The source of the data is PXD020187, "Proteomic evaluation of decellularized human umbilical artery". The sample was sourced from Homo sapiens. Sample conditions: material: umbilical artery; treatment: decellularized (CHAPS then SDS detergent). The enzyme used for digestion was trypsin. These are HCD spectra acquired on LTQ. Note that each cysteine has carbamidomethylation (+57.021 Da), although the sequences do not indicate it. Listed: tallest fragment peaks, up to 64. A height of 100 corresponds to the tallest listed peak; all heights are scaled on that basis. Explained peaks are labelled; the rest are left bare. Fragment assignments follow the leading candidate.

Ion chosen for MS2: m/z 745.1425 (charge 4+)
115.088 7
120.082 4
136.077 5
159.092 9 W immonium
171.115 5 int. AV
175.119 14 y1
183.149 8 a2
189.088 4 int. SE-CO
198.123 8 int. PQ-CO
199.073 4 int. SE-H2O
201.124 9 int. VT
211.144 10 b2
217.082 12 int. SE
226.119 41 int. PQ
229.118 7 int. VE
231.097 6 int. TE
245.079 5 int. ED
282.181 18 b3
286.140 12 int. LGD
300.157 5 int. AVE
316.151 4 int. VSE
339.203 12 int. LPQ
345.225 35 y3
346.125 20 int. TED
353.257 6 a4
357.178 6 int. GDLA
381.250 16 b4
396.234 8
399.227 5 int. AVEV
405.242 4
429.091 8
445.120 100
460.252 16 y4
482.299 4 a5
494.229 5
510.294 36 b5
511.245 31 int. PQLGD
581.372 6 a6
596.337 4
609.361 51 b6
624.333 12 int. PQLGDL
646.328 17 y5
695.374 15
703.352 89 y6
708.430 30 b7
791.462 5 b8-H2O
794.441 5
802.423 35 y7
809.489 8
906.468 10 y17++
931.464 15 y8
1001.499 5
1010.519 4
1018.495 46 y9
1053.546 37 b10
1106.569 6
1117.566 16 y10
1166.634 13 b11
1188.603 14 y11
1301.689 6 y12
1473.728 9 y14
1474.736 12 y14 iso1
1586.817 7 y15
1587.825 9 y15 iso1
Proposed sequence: PLAVEVVTEDLPQLGDLAVSEVGWDGLR
Assignment confidence: very high, 99%
Also possible: none in contention
Monoisotopic mass: 2976.5444 Da; Observed mass: 2976.541 Da; Residues the ladder does not order: P1-L2, T8-D10, P12-Q13, G15-D16, G26-L27